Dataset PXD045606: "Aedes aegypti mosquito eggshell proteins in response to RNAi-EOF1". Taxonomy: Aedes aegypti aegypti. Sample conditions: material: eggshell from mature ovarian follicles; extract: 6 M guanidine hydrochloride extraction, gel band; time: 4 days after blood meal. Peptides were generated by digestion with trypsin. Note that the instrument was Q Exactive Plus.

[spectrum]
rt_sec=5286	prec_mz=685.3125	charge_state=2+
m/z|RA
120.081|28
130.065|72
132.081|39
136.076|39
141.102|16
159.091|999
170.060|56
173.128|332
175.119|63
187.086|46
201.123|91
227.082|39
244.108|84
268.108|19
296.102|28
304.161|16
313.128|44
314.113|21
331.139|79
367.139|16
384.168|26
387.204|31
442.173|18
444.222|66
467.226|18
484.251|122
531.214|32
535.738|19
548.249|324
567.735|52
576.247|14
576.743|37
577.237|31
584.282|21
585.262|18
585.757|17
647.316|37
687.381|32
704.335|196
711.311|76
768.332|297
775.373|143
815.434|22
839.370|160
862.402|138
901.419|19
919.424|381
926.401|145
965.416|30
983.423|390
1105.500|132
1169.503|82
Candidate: SLWGSAGYPM(+15.99)ER
Estimated confidence: 99%
Molecular formula: C60H88N16O19S
Matched intensity: 87%
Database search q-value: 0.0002
Order not shown by the fragments: S1-L2
Peak assignments:
imm Y 136.08
imm W 159.09
a2 173.13
y1 175.12
b2 201.12
internal-WG 244.11
y2 304.16
internal-WGS-H2O 313.13
internal-WGS 331.14
b3 387.20
b4 444.22
y4-CH4SO 484.25
y4 548.25
y10-H2O²⁺ 576.25
y10-NH3²⁺ 576.74
b6-H2O 584.28
y5-CH4SO 647.32
y6-CH4SO 704.34
y5 711.31
y6 768.33
y7-CH4SO 775.37
y7 839.37
y8-CH4SO 862.40
b9-H2O 901.42
b9 919.42
y8 926.40
y9-H2O 965.42
y9 983.42
y10-CH4SO 1105.50
y10 1169.50